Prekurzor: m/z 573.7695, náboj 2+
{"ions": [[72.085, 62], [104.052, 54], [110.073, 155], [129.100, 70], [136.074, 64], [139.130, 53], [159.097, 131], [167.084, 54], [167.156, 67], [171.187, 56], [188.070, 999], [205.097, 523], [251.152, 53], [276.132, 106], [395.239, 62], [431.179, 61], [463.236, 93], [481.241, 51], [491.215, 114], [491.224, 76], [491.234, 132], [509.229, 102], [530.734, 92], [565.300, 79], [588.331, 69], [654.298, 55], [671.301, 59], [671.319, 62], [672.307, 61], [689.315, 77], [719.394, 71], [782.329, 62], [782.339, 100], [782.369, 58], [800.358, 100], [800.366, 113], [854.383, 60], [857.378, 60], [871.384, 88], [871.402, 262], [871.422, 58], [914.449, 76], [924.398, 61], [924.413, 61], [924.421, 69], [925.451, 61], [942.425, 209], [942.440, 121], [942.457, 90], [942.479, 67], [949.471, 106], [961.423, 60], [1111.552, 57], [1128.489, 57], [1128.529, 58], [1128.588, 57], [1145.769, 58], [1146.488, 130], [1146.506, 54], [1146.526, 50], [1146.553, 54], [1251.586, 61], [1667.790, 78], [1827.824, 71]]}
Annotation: 205.097 y1, 276.132 y2, 509.229 b4, 672.307 b5, 800.358 b6, 871.402 b7, 942.425 b8, 491.224 b4-H2O, 654.298 b5-H2O, 782.339 b6-H2O, 854.383 b7-NH3, 924.421 b8-H2O, 481.241 a4, 1146.526 p, 110.073 Imm-H, 136.074 Imm-Y
Candidate: EELHYQAAW
Confidence in the match: 99%
Modifications: none | Precursor error: +9.0 ppm | Bond coverage: 5 of 8 | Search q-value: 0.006 | Measured neutral mass: 1145.524 Da | Order taken from the database: E1-H4

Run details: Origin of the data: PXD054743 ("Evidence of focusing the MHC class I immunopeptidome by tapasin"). Species: Homo sapiens. The samples were not digested with a protease. The mass spectrometer was TripleTOF 5600.